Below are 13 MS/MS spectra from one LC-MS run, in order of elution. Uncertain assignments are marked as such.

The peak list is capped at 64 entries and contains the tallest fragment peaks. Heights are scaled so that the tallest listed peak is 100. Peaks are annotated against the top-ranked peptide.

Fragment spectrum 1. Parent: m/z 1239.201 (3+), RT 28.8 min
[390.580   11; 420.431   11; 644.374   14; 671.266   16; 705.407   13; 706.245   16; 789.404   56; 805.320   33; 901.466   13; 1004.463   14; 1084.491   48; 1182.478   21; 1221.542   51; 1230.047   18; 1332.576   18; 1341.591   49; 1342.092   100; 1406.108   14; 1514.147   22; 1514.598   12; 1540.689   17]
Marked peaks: nothing assigned
Sequence: not identified

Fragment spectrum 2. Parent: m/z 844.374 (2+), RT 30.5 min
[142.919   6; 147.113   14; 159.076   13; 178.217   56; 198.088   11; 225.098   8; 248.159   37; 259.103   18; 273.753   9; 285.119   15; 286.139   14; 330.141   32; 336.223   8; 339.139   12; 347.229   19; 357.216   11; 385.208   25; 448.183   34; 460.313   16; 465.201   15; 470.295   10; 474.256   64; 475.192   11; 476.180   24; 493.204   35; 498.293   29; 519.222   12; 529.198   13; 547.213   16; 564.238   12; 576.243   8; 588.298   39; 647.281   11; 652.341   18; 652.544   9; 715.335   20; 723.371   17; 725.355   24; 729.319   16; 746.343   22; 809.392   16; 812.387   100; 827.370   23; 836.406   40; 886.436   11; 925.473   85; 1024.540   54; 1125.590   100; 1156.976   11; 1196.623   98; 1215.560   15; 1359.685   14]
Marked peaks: nothing assigned
Sequence: unknown
Some peaks fit a peptide that may have been co-isolated: ASGNYATVISHNPETK [z=2] - 147.113 is y1 | 159.076 is b2 | 248.159 is y2 | 330.141 is b4 | 474.256 is y4 | 493.204 is b5 | 564.238 is b6 | 588.298 is y5 | 725.355 is y6 | 812.387 is y7 | 925.473 is y8 | 1024.540 is y9 | 1125.590 is y10 | 1196.623 is y11 | 1359.685 is y12

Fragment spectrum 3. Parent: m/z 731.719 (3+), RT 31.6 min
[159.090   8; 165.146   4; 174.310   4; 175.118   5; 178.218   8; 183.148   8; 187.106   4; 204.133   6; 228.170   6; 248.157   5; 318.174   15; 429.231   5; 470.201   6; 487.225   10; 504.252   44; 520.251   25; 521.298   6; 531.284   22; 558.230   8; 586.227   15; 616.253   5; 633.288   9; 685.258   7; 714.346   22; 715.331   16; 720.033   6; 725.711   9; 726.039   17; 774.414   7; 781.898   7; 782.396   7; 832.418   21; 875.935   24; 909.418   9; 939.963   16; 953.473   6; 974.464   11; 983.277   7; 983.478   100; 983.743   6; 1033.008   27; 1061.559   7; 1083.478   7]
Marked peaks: 175.118 is y1 | 187.106 is internal-VS | 228.170 is b2 | 429.231 is internal-LVDT | 531.284 is y10 2+ | 725.711 is precursor-H2O 3+ | 726.039 is precursor-NH3 3+ | 774.414 is y7 | 781.898 is y15 2+ | 782.396 is y15 2+ iso1 | 832.418 is y16 2+ | 875.935 is y17 2+ | 939.963 is y18 2+ | 974.464 is y19-H2O 2+ | 983.478 is y19 2+ | 1033.008 is y20 2+ | 1061.559 is y10
Sequence: KVSQSTSSLVDTSVSATSRPR
Estimated confidence: 90%

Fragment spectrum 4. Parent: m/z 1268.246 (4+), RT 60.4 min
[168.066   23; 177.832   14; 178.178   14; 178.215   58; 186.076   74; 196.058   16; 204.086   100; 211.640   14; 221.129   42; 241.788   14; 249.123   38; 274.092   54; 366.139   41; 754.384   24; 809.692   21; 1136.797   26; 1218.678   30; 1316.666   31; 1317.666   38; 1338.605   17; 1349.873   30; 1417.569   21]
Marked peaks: nothing assigned
Sequence: unknown

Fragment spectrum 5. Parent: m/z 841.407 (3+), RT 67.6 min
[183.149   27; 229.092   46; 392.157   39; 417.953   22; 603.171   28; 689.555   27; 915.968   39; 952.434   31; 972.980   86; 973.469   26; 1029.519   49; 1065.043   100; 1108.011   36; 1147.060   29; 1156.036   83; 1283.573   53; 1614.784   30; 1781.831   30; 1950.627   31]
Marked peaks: nothing assigned
Sequence: unidentified

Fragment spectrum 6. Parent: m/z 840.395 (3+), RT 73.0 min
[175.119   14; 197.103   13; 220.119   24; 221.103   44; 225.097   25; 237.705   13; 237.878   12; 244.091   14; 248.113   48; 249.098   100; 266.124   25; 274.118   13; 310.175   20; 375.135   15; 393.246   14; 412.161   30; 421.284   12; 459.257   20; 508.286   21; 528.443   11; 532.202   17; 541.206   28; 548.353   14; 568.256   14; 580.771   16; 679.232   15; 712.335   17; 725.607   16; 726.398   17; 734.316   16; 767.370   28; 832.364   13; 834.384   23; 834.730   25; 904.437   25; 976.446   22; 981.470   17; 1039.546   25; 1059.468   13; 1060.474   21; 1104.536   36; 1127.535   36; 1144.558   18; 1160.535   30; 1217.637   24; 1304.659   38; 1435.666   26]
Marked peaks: 197.103 is internal-HS-CO | 225.097 is internal-HS | 244.091 is internal-QD | 248.113 is b2-H2O | 249.098 is b2-NH3 | 266.124 is b2 | 393.246 is y3 | 412.161 is b3-NH3 | 508.286 is y4 | 541.206 is b4-NH3 | 767.370 is y6 | 834.384 is precursor-H2O 3+ | 834.730 is precursor-NH3 3+ | 904.437 is y7 | 981.470 is y18 2+ | 1104.536 is y9 | 1127.535 is y20 2+ | 1217.637 is y10 | 1304.659 is y11
Sequence: QHYESGAASFHSLSLHMQDFVK
Estimated confidence: 90%

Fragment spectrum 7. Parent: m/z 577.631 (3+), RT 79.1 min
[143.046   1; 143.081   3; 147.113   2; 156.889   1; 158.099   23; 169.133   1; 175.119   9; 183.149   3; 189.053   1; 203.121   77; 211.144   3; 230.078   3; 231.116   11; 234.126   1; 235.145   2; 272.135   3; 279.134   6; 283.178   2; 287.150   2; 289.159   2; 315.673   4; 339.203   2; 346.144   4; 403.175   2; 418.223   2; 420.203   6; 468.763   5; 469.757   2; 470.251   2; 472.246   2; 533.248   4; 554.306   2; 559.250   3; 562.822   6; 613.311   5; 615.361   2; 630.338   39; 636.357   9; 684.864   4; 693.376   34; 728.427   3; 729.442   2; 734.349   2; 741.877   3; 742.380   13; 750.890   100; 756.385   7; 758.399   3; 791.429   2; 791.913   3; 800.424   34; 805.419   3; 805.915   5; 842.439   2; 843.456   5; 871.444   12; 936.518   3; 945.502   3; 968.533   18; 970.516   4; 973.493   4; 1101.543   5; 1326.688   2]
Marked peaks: 175.119 is y1 | 183.149 is internal-PL-CO | 203.121 is a2 | 211.144 is internal-PL | 230.078 is internal-DN | 231.116 is b2 | 272.135 is y2-NH3 | 289.159 is y2 | 315.673 is y5 2+ | 339.203 is internal-PLQ | 346.144 is b3 | 403.175 is y3-NH3 | 418.223 is internal-NFR | 420.203 is y3 | 533.248 is internal-DNFR | 554.306 is y9-NH3 2+ | 562.822 is y9 2+ | 613.311 is y5-NH3 | 630.338 is y5 | 636.357 is y10 2+ | 684.864 is y11-NH3 2+ | 693.376 is y11 2+ | 742.380 is y12-NH3 2+ | 750.890 is y12 2+ | 758.399 is y6 | 791.913 is y13-NH3 2+ | 800.424 is y13 2+ | 945.502 is a8 | 968.533 is y8 | 973.493 is b8 | 1101.543 is b9
Sequence: MVDNFRPLQPLMNR
Estimated confidence: 99%

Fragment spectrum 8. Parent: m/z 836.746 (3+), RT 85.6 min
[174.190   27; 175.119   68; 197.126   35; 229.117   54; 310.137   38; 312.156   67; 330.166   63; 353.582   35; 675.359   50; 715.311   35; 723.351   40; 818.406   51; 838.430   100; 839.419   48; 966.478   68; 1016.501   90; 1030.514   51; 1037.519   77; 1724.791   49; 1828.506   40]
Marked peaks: nothing assigned
Sequence: no peptide assigned

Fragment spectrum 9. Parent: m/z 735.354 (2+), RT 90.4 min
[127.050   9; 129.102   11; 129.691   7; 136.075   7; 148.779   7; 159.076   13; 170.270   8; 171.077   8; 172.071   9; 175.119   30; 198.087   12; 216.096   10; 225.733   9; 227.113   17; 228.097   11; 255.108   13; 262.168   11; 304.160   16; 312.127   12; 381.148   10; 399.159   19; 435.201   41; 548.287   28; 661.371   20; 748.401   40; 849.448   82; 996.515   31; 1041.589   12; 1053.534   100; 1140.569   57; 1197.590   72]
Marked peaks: nothing assigned
Sequence: unidentified

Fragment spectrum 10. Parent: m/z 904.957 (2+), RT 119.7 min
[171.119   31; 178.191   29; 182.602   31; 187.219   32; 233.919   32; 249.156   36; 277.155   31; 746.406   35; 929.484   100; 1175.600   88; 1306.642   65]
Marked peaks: 746.406 is y6 | 1175.600 is y11 | 1306.642 is y12
Sequence: EFILMGGTVDTVELER
Estimated confidence: 60%
Next best: another sequence or form, 40%

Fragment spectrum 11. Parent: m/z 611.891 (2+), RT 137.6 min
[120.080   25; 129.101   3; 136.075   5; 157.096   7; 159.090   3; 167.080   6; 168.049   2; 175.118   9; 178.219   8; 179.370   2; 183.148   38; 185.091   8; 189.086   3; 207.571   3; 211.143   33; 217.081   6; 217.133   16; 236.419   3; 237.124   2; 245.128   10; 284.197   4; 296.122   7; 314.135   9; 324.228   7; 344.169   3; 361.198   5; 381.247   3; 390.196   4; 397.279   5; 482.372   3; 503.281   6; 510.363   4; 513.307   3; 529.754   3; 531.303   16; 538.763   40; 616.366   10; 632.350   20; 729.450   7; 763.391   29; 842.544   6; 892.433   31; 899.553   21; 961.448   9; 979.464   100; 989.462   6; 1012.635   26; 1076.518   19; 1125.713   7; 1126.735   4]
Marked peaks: nothing assigned
Sequence: no reliable match

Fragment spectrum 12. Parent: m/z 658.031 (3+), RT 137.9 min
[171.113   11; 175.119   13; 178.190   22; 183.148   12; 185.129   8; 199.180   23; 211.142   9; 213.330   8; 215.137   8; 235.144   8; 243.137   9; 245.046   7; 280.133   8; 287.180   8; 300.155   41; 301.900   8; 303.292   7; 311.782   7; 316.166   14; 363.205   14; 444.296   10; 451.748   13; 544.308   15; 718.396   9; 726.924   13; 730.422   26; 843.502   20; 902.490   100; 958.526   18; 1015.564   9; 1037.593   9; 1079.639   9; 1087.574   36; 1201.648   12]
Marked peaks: nothing assigned
Sequence: no reliable match

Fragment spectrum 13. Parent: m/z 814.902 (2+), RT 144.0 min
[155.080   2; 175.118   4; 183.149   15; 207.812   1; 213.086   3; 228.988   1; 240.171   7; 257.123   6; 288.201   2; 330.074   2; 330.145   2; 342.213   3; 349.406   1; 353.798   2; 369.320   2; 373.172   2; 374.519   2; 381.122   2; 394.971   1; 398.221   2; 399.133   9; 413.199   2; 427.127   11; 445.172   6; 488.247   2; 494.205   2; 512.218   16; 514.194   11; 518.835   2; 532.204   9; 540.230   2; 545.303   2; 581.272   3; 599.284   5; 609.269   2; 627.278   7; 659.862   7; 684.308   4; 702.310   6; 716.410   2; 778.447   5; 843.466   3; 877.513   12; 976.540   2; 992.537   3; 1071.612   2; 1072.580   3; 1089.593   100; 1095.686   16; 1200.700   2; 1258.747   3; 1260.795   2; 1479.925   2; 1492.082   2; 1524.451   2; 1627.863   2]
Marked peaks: nothing assigned
Sequence: no reliable match

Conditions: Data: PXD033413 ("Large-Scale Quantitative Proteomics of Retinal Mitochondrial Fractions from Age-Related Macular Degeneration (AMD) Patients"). In terms of species, the sample is from Homo sapiens. Recorded for this sample: material: retinal pigment epithelium, organelle-enriched fraction; clinical group: no AMD (Minnesota Grading System stage 1). Proteins were digested with trypsin. Run on Orbitrap Fusion Lumos.